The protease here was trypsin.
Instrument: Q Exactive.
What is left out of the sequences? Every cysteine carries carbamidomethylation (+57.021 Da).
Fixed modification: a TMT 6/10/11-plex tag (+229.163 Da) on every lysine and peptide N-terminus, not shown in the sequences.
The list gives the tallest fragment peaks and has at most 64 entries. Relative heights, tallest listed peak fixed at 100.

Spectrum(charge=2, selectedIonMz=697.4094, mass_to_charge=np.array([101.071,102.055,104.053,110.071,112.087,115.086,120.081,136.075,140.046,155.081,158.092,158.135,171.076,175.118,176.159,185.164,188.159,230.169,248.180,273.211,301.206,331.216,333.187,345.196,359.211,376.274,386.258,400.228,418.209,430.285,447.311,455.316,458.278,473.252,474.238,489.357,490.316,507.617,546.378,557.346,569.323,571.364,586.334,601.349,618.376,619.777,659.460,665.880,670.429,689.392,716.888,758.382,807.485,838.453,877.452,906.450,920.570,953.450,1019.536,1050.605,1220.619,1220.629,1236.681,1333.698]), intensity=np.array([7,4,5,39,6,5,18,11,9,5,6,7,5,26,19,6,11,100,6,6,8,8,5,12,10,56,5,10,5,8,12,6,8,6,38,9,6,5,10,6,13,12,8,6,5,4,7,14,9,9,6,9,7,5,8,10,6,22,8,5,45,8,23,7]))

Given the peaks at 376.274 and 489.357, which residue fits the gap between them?
The residue mass of leucine or isoleucine (L/I) is 113.084, which matches the gap of 113.083.

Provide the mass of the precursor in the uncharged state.
In daltons, 1392.804, from (m/z − 1.00728) × 2.

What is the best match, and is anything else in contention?
  EDLGNFIK, 0.98

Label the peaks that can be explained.
230.169 → whole tag
376.274 → y1
474.238 → b2
120.081 → imm. F
359.211 → b1
758.382 → b5
489.357 → y2
331.216 → a1
807.485 → y5
920.570 → y6
102.055 → imm. E

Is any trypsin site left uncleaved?
Count: 0.

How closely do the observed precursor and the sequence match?
Expected m/z 697.4082; deviation +1.7 ppm.